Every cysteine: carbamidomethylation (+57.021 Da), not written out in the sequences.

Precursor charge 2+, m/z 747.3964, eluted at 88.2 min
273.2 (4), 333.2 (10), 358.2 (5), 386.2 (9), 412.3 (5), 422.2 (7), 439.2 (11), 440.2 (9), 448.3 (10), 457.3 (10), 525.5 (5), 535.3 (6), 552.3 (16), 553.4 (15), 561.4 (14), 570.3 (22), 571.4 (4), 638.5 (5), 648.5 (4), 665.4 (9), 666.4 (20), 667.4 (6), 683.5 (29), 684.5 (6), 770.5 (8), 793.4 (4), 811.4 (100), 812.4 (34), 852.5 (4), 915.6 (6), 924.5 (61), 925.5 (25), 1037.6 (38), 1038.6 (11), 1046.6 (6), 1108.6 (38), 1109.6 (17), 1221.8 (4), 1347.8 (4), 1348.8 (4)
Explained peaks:
- y(3), 333.2
- y(4), 448.3
- y(5), 561.4
- y(7), 811.4
- y(8), 924.5
- y(9), 1037.6
- y(10), 1108.6
- y(11), 1221.8
- b(3), 273.2
- b(4), 386.2
- b(5), 457.3
- b(6), 570.3
- b(7), 683.5
- b(8), 770.5
- b(10), 1046.6
- b(13), 1347.8
- y(7)-H2O, 793.4
- b(5)-H2O, 439.2
- b(6)-H2O, 552.3
- b(7)-H2O, 665.4
- b(7)-NH3, 666.4
- b(9)-H2O, 915.6
- a(4), 358.2
- b(6) 13C, 571.4
- b(7)-NH3 13C, 667.4
- b(7) 13C, 684.5
- y(7) 13C, 812.4
- y(8) 13C, 925.5
- y(9) 13C, 1038.6
- y(10) 13C, 1109.6
- b(13) 13C, 1348.8
Match: SANIALISYIDGEK 99%
PTMs: none
Molecular formula: C66H108N16O23
Theoretical neutral mass: 1492.7773 Da
Matched intensity: 90%
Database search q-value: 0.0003
Organism: Mesomycoplasma hyopneumoniae
Observed mass: 1492.778 Da
Residues the ladder does not order: S1-N3, G12-E13

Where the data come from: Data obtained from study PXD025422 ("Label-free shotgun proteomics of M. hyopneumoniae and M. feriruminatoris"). The study's record names Mesomycoplasma hyopneumoniae 232 and Mycoplasma feriruminatoris. Sample conditions: strain: 232; material: cells; medium: Hayflick medium without glucose with 0.5% sodium pyruvate; time: 48 h growth. Enzymatic digestion was performed using trypsin. Instrument used: LTQ Orbitrap Velos. Fragmentation used: CID. Fragment m/z values are accurate only to about 0.5.